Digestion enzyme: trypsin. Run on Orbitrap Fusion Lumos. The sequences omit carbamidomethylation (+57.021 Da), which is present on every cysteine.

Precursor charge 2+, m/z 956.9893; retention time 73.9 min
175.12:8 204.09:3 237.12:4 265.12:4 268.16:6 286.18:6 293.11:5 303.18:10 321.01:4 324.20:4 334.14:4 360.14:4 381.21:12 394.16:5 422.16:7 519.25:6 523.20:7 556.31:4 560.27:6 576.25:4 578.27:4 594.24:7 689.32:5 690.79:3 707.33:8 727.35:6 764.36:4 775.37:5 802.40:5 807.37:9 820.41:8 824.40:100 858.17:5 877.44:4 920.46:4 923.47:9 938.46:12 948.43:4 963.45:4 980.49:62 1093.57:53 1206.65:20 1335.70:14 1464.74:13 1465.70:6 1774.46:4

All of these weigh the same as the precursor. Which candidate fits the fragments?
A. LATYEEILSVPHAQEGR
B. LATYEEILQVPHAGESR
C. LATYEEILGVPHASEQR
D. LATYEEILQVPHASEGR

LATYEEILGVPHASEQR, option C.

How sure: 99%
What each peak is: y7 (824.40), y9 (980.49), y10 (1093.57), y11 (1206.65), y12 (1335.70), y13 (1464.74), y2 (303.18), y7-17 (807.37), y8 (923.47), b6 (707.33), y1 (175.12), b7 (820.41), YEE internal (422.16), TYEE internal (523.20), b3 (286.18), b3-18 (268.16), y4 (519.25), b5-18 (560.27), y6 (727.35), TYE internal (394.16), b6-18 (689.32), YE internal (293.11), b7-18 (802.40), TY-28 internal (237.12), TY internal (265.12)